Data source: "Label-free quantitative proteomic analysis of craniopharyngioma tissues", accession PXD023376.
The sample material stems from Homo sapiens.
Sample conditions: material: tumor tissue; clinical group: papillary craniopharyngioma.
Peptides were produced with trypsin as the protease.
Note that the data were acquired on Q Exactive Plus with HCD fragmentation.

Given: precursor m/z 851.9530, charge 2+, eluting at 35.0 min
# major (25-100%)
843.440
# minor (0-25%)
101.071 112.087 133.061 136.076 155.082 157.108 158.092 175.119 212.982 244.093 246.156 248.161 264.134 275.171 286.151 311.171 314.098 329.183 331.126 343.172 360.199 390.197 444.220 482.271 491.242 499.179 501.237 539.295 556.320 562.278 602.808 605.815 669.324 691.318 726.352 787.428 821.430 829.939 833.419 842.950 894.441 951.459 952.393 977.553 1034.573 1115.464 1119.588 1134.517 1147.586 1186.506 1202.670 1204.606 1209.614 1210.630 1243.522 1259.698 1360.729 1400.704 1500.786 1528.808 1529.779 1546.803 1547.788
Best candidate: GRFHGGNLFFLPGGAR - more likely than not
Measured neutral mass: 1701.891 Da
Marked peaks:
112.087  imm. R-NH3
157.108  y1-H2O+
158.092  y1-NH3+
175.119  y1+
246.156  y2+
286.151  y3-NH3+
343.172  y4-NH3+
360.199  y4+
726.352  b7+
821.430  b8-H2O+
842.950  precursor-H2O++
843.440  precursor-NH3++
977.553  y9+
1400.704  b13+
Probable co-eluting peptide: ESDQGAYTC[Carbamidomethyl]EAMNAR [z=2] - y4+ 491.242, y5+ 562.278, y6+ 691.318, y8+ 952.393, y9+ 1115.464, y11+ 1243.522